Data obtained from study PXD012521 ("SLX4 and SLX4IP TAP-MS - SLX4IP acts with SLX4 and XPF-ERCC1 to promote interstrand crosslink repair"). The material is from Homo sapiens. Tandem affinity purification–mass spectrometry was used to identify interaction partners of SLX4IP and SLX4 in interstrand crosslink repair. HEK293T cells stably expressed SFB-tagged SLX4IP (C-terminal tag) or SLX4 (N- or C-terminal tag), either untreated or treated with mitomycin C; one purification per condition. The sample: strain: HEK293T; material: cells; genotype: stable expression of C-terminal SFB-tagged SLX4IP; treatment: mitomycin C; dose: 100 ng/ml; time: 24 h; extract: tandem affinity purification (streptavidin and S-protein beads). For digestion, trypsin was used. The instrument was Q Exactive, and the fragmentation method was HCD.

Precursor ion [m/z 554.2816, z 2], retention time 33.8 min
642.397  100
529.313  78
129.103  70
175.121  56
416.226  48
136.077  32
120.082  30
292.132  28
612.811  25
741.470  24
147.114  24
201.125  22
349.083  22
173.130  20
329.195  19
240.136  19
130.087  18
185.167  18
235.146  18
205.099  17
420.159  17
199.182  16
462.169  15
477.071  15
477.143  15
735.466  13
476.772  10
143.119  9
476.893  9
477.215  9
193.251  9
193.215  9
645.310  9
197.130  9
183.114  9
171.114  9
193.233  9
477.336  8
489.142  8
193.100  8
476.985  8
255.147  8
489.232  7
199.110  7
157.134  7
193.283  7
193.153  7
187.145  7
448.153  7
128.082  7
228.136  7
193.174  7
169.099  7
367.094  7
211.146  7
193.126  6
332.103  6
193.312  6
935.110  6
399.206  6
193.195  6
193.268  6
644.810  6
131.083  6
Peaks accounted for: 136.08 [immonium Y] | 175.12 [y1] | 255.15 [y2-NH3] | 329.20 [y3] | 399.21 [y4-NH3] | 416.23 [y4]
First choice: KTSPYDSGPR (high, 90%)
Modified residues: none | Elemental formula: C47H74N14O17 | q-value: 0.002 | Source protein: Glycosaminoglycan xylosylkinase (FAM20B, O75063) | Residues: 262-271